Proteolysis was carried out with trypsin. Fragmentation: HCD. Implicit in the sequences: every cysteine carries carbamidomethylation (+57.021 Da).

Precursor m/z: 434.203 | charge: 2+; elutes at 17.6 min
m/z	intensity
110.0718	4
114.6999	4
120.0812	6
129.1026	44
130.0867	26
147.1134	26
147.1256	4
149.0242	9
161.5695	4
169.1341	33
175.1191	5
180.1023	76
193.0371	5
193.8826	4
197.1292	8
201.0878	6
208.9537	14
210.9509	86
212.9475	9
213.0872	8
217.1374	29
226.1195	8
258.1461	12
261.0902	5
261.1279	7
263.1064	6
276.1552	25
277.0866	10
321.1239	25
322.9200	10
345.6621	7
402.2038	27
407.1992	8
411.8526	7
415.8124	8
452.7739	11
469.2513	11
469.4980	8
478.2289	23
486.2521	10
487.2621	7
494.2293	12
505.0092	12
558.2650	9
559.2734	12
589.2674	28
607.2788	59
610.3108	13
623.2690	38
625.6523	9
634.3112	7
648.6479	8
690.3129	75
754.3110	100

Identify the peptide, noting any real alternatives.
#1 IM(ox)EAMEK	very strong

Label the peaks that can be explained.
129.1026 is y1-H2O; 130.0867 is y1-NH3; 147.1134 is y1; 197.1292 is b2-CH4SO; 258.1461 is y2-H2O; 261.1279 is b2; 276.1552 is y2; 402.2038 is prec-CH4SO++; 407.1992 is y3; 478.2289 is y4; 589.2674 is y5-H2O; 607.2788 is y5; 690.3129 is y6-CH4SO; 754.3110 is y6

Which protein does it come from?
Peptidyl-prolyl cis-trans isomerase NIMA-interacting 4 (PIN4, Q9Y237), residues 51 to 57.